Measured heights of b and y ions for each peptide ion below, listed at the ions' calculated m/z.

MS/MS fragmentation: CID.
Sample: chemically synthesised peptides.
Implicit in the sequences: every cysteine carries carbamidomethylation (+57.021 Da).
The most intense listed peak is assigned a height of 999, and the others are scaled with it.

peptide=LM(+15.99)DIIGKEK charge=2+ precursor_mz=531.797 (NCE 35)
261.127 88 b2
276.155 59 y2
376.154 264 b3
401.737 29 y7^2
404.250 59 y3
461.272 588 y4
475.255 441 y8^2
489.238 235 b4
574.356 470 y5
602.322 88 b5
687.440 235 y6
787.438 59 b7
802.467 999 y7
916.481 118 b8
949.502 59 y8

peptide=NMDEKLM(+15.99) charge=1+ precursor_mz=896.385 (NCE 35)
279.137 20 y2
361.118 50 b3
407.232 130 y3
490.160 280 b4
536.275 190 y4
618.255 230 b5
651.302 120 y5
731.339 999 b6
782.342 50 y6

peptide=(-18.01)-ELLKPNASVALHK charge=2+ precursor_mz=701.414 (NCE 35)
284.172 40 y2
397.256 30 y3
466.302 30 b4
468.293 60 y4
503.290 10 b10^2
532.814 110 y10^2
563.355 20 b5
567.361 20 y5
589.356 40 y11^2
628.362 200 b12^2
654.393 40 y6
677.398 10 b6
725.430 30 y7
748.435 20 b7
839.473 20 y8
934.536 20 b9
936.526 999 y9
1005.573 30 b10
1118.657 120 b11
1255.716 60 b12

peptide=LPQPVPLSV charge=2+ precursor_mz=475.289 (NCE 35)
205.118 80 y2
339.203 20 b3
415.255 899 y4
436.255 170 b4
535.324 999 b5
611.376 30 y6
745.461 170 b7
832.493 140 b8

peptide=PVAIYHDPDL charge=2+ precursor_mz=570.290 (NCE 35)
197.128 170 b2
247.129 30 y2
268.166 190 b3
341.190 10 b6^2
344.182 310 y3
381.250 80 b4
398.703 60 b7^2
436.711 20 y7^2
447.229 30 b8^2
459.209 140 y4
472.230 20 y8^2
504.743 609 b9^2
521.764 30 y9^2
544.313 90 b5
596.267 90 y5
681.372 170 b6
759.331 300 y6
796.399 599 b7
872.415 190 y7
893.452 20 b8
943.452 999 y8
1008.479 70 b9
1042.520 60 y9

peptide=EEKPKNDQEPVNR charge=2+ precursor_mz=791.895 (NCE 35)
289.162 20 y2
387.187 10 b3
485.283 500 y4
486.231 100 y8^2
550.278 40 y9^2
598.805 310 y10^2
612.335 30 b5
614.326 60 y5
662.852 509 y11^2
726.378 50 b6
727.373 290 y12^2
742.384 529 y6
841.405 220 b7
857.411 110 y7
969.464 10 b8
971.454 280 y8
1098.506 180 b9
1099.549 110 y9
1195.559 10 b10
1196.602 999 y10
1294.627 20 b11
1408.670 20 b12

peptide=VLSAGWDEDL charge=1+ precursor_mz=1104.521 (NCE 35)
428.250 10 b5
491.198 30 y4
614.330 170 b6
677.278 110 y5
729.357 270 b7
734.299 230 y6
805.336 350 y7
858.399 260 b8
892.368 949 y8
973.426 999 b9
1005.452 40 y9

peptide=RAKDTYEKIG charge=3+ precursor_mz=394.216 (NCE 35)
189.123 166 y2
228.146 71 b2
236.137 404 b4^2
286.661 166 b5^2
305.166 71 y5^2
317.218 214 y3
355.690 143 y6^2
356.240 309 b3
368.193 119 b6^2
413.203 24 y7^2
432.714 48 b7^2
446.261 380 y4
471.267 333 b4
496.762 999 b8^2
512.769 71 y9^2
553.304 166 b9^2
572.315 24 b5
609.324 262 y5
710.372 119 y6
735.378 24 b6
864.421 119 b7

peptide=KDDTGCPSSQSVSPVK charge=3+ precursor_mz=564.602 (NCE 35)
339.132 81 b6^2
343.234 189 y3
372.716 54 y7^2
387.658 27 b7^2
416.232 108 y8^2
430.266 513 y4
431.174 351 b8^2
460.204 54 b4
474.690 108 b9^2
508.275 999 y10^2
517.225 54 b5
529.334 567 y5
538.719 405 b10^2
582.235 297 b11^2
588.290 54 y11^2
616.366 594 y6
631.770 405 b12^2
675.286 243 b13^2
677.256 783 b6
744.425 270 y7
773.346 297 b15^2
774.309 54 b7
831.457 216 y8
861.341 108 b8
948.373 54 b9
1015.542 81 y10

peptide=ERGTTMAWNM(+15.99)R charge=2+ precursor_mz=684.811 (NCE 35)
286.151 71 b2
322.154 12 y2
436.197 36 y3
444.220 12 b4
513.728 12 y8^2
524.237 12 b9^2
542.239 12 y9^2
545.268 12 b5
597.755 48 b10^2
620.290 999 y10^2
622.277 143 y4
676.308 844 b6
693.314 59 y5
747.345 71 b7
824.354 59 y6
925.402 36 y7
933.425 83 b8
1026.450 12 y8
1047.468 59 b9
1083.471 143 y9
1194.503 48 b10

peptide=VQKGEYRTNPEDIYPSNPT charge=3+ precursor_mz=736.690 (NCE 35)
217.118 40 y2
515.246 100 y5
651.826 10 b11^2
678.309 30 y6
709.339 30 b12^2
765.881 100 b13^2
847.413 420 b14^2
895.939 20 b15^2
939.455 70 b16^2
996.477 999 b17^2

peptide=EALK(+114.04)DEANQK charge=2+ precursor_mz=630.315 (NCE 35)
201.087 30 b2
275.171 60 y2
314.171 440 b3
389.214 220 y3
460.251 250 y4
473.733 350 y7^2
493.233 30 b8^2
530.275 879 y8^2
556.309 140 b4
557.262 60 b9^2
565.794 100 y9^2
589.294 290 y5
671.336 100 b5
704.321 859 y6
800.378 80 b6
871.416 80 b7
946.459 999 y7
985.458 40 b8
1059.543 30 y8
1113.517 60 b9

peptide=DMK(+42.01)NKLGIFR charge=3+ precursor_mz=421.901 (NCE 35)
175.119 10 y1
209.094 10 b3^2
218.139 20 y3^2
247.075 130 b2
303.192 80 y5^2
322.187 170 y2
330.163 50 b5^2
367.240 50 y6^2
386.705 290 b6^2
415.215 20 b7^2
417.180 40 b3
435.271 90 y3
471.758 50 b8^2
492.293 819 y4
509.314 999 y8^2
531.223 40 b4
574.834 80 y9^2
605.377 120 y5
659.318 100 b5
772.402 20 b6
829.424 10 b7

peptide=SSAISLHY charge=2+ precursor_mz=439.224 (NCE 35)
175.071 250 b2
182.081 110 y1
246.108 190 b3
319.140 80 y2
348.687 30 b7^2
352.192 110 y6^2
359.193 460 b4
395.708 40 y7^2
432.224 160 y3
446.225 10 b5
519.256 999 y4
559.309 20 b6
632.340 509 y5
696.367 150 b7
703.377 799 y6
790.409 20 y7